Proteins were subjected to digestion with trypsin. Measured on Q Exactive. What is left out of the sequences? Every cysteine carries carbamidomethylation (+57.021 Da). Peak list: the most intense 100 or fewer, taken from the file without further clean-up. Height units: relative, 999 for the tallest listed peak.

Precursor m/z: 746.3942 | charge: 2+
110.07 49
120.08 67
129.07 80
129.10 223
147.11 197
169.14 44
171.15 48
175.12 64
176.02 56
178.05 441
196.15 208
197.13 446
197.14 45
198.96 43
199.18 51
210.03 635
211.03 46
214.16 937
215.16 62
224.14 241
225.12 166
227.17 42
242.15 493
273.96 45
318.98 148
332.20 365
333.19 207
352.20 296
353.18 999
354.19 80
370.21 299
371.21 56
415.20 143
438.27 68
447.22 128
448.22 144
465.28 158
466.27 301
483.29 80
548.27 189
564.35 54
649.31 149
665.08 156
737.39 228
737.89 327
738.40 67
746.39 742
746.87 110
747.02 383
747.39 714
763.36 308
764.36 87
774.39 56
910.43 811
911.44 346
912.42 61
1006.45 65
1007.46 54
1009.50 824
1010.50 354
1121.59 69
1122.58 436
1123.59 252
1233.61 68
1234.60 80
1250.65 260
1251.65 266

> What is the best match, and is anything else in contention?
- QIQIVFNTTDGQK (high)

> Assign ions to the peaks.
120.08 imm. F | 129.10 y(1)-18 | 147.11 y(1) | 214.16 a(2) | 215.16 a(2)+i | 224.14 b(2)-18 | 225.12 b(2)-17 | 242.15 b(2) | 332.20 y(3) | 352.20 b(3)-18 | 353.18 b(3)-17 | 354.19 b(3)-17+i | 370.21 b(3) | 371.21 b(3)+i | 447.22 y(4) | 465.28 b(4)-18 | 466.27 b(4)-17 | 483.29 b(4) | 548.27 y(5) | 564.35 b(5)-18 | 649.31 y(6) | 737.39 precursor-18(2+) | 737.89 precursor-17(2+) | 738.40 precursor-17(2+)+i | 763.36 y(7) | 764.36 y(7)+i | 910.43 y(8) | 911.44 y(8)+i | 1009.50 y(9) | 1010.50 y(9)+i | 1122.58 y(10) | 1123.59 y(10)+i | 1233.61 y(11)-17 | 1250.65 y(11) | 1251.65 y(11)+i